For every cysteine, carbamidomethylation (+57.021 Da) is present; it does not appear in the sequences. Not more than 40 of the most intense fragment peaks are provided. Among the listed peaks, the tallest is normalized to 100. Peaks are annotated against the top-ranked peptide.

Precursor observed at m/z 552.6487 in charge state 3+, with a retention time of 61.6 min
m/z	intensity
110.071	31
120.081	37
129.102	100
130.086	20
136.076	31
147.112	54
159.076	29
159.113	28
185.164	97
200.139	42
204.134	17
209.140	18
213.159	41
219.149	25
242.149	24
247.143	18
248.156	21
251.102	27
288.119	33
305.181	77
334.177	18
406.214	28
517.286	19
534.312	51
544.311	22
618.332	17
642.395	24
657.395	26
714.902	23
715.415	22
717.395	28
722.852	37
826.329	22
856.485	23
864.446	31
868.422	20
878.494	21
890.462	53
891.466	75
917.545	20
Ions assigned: 147.112 is y1+; 642.395 is y5+; 856.485 is y7+; 714.902 is y12++; 129.102 is y1-H2O+; 130.086 is y1-NH3+; 200.139 is a2+
Best match: NLKIETTDVLRPEK, probability 90%
Calculated mass: 1654.9254 Da
Precursor mass error: -0.7 ppm
Observed mass: 1654.924 Da
Probable co-eluting peptide: SVFIIGPDKK [z=2] - 334.177 is b3+; 544.311 is y5+; 657.395 is y6+; 917.545 is y8+

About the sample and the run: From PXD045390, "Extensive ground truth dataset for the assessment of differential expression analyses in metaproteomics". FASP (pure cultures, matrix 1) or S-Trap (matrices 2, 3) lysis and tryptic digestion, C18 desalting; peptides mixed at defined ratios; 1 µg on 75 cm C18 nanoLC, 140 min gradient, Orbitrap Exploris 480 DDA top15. Enzyme: trypsin. Fragment spectra were generated by HCD and measured on Orbitrap Exploris 480.